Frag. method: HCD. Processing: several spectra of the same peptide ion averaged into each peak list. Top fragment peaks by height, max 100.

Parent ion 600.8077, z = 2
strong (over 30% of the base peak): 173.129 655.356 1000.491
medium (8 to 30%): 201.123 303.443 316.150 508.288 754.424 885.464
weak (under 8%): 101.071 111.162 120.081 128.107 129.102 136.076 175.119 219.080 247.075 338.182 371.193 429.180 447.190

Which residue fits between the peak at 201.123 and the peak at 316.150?
A difference of 115.027 is observed; it matches aspartate (D), residue mass 115.027.

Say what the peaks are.
* 175.119 = y1 +R
* 338.182 = y2 +Y
* 508.288 = y4 +GL
* 655.356 = y5 +F
* 754.424 = y6 +V
* 885.464 = y7 +M
* 1000.491 = y8 +D
* 201.123 = b2 +TV
* 316.150 = b3 +D
* 447.190 = b4 +M
* 429.180 = b4-H2O
* 173.129 = a2
* 219.080 = internal DM-CO
* 247.075 = internal DM
* 120.081 = imm F
* 136.076 = imm Y

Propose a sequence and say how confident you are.
TVDMVFGLYR (0.99)

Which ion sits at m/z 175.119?
The peak at m/z 175.119 comes from y1, that is, the last residue (R), charge 1+.

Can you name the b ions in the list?
b2, b3 and b4.